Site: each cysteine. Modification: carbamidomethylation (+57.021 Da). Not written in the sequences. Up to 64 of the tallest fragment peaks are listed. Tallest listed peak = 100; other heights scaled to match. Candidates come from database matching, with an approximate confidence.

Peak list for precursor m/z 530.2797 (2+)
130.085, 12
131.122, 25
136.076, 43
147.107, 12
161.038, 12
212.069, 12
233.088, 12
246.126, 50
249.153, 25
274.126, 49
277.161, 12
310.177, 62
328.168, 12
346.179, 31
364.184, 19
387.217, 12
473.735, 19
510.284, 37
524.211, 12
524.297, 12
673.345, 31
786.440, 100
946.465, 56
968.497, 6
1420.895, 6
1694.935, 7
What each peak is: {"y2": 310.177, "y4": 510.284, "y5": 673.345, "y6": 786.440, "y7": 946.465, "y7^2": 473.735, "b2": 274.126, "y1-NH3": 130.085, "y5-H2O^2": 328.168, "a2": 246.126, "internal LYS": 364.184, "internal CLYS": 524.211, "imm. Y": 136.076}
Sequences that fit:
  LCLYSLYK (firm, 99%)
Formula: C50H78N10O13S
Precursor error: -2.1 ppm
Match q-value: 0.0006
Order not shown by the fragments: S5-L6, Y7-K8

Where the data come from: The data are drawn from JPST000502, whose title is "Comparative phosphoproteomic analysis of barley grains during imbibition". The protease used was trypsin. Spectra were acquired on TripleTOF 5600.